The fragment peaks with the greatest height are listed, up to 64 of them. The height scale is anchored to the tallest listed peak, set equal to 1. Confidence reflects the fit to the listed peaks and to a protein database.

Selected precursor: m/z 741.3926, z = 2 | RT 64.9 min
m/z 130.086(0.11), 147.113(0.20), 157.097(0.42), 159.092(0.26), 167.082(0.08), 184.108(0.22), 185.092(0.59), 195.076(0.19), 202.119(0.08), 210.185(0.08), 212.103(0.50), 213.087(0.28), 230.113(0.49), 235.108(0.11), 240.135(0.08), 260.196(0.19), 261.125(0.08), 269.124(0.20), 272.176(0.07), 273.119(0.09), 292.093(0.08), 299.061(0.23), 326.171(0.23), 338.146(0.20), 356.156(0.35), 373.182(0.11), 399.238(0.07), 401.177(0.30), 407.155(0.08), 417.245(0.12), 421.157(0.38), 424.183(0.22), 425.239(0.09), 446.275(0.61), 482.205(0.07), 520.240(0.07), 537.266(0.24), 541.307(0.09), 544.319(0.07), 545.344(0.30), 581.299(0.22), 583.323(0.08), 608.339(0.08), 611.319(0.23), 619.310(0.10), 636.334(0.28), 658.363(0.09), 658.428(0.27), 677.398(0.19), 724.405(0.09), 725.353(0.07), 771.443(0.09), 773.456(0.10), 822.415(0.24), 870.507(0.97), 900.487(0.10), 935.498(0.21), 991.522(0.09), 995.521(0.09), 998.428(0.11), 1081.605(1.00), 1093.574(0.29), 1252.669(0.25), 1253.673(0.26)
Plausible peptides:
1. [+57.0215]-ATGNPNPDIVWLK (medium)
Measured neutral mass: 1480.771 Da
Peak identities: 130.086 -> y(1)-NH3, 147.113 -> y(1), 159.092 -> imm. W, 185.092 -> int PD-CO, 202.119 -> a(2), 212.103 -> b(2)-H2O, 213.087 -> int PD, 230.113 -> b(2), 260.196 -> y(2), 269.124 -> b(3)-H2O, 273.119 -> int TGN, 326.171 -> int PDI, 373.182 -> a(4), 399.238 -> int IVW, 401.177 -> b(4), 424.183 -> int PNPD, 425.239 -> int PDIV, 446.275 -> y(3), 537.266 -> int PNPDI, 541.307 -> y(9)²⁺, 545.344 -> y(4), 611.319 -> int PDIVW, 636.334 -> int PNPDIV, 658.428 -> y(5), 724.405 -> int PDIVWL, 773.456 -> y(6), 870.507 -> y(7), 1081.605 -> y(9), 1252.669 -> y(11), 1253.673 -> y(11) iso1

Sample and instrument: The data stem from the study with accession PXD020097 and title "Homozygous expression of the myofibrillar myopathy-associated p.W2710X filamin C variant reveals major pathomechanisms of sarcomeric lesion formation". The specimen is from Mus musculus. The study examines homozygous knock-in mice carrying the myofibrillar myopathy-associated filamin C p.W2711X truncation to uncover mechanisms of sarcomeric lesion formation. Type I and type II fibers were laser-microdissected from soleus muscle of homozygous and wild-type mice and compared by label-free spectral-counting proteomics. Sample conditions: material: soleus muscle fiber sarcoplasm, laser-microdissected; extract: tryptic digest. Digestion was done with trypsin. Tandem mass spectra were obtained on Q Exactive.